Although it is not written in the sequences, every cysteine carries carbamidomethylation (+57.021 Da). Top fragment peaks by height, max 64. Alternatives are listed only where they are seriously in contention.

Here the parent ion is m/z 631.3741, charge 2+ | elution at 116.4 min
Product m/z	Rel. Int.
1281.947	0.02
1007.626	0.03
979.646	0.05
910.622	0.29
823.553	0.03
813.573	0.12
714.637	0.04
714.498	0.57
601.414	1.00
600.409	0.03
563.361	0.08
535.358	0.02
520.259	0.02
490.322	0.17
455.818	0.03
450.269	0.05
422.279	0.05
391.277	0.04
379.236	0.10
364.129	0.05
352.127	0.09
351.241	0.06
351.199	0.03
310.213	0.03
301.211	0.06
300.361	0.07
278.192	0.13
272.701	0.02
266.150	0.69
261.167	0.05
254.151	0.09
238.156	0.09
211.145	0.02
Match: ALS(+79.97)PVIPLIPR(+6.02) (prob. 99%)
Modifications: phosphorylation on S3 and a heavy SILAC label on R11; Calculated mass: 1260.7302 Da; Mass error: +2.7 ppm; Taxon: Homo sapiens
Peaks accounted for:
- 211.145: internal-IP
- 254.151: b3-H3PO4
- 261.167: y2-NH3
- 278.192: y2
- 301.211: y5^2+
- 310.213: internal-PVI
- 351.199: b4-H3PO4
- 352.127: b3
- 364.129: internal-S(+79.97)PV
- 391.277: y3
- 450.269: b5-H3PO4
- 455.818: y8^2+
- 490.322: y9-H3PO4^2+
- 563.361: b6-H3PO4
- 601.414: y5
- 714.498: y6
- 813.573: y7
- 910.622: y8
- 979.646: y9-H3PO4

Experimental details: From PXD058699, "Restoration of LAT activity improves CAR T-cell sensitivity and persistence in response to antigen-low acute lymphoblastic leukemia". The material is from Homo sapiens. For digestion, trypsin was used. Instrument: Q Exactive HF-X; fragmentation: HCD.